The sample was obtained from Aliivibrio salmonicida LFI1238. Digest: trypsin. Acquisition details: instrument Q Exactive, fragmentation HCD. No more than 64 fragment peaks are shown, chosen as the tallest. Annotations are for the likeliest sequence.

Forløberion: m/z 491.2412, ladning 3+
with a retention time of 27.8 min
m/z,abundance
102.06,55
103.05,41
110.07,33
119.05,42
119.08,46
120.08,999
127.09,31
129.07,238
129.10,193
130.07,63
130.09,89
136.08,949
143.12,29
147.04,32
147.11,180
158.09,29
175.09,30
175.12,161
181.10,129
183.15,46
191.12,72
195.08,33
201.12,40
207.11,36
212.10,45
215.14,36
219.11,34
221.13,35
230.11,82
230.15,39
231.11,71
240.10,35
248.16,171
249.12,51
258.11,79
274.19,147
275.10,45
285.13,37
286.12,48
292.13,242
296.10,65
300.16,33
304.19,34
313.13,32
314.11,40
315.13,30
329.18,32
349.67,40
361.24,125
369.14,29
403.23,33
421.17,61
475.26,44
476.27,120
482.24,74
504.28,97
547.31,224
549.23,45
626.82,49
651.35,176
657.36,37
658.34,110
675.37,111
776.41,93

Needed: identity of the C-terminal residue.
Lysine (K)

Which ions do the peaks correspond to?
147.11 = y(1)+, 248.16 = y(2)+, 361.24 = y(3)+, 476.27 = y(4)+, 547.31 = y(5)+, 675.37 = y(6)+, 776.41 = y(7)+, 129.07 = b(2)+, 292.13 = b(3)+, 549.23 = b(5)+, 129.10 = y(1)-H2O+, 130.09 = y(1)-NH3+, 230.15 = y(2)-H2O+, 657.36 = y(6)-H2O+, 658.34 = y(6)-NH3+, 329.18 = y(6)-H2O++, 212.10 = int. TQ-H2O, 215.14 = int. LT, 221.13 = int. FT-CO, 230.11 = int. TQ, 231.11 = int. FT-H2O, 240.10 = int. QE-H2O, 249.12 = int. FT, 258.11 = int. QE, 300.16 = int. ADL, 315.13 = int. QAD, 421.17 = int. YQE, 102.06 = imm. E, 120.08 = imm. F, 136.08 = imm. Y

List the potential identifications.
GAYQEFTQADLTK - 99%

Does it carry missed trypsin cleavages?
Zero.

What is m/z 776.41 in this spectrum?
The ion y(7)+ accounts for m/z 776.41: the last 7 residues (TQADLTK), charge 1+.

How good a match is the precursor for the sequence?
Theoretical m/z = 491.2403, thus error = +1.8 ppm.

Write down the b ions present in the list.
b2, b3 and b5.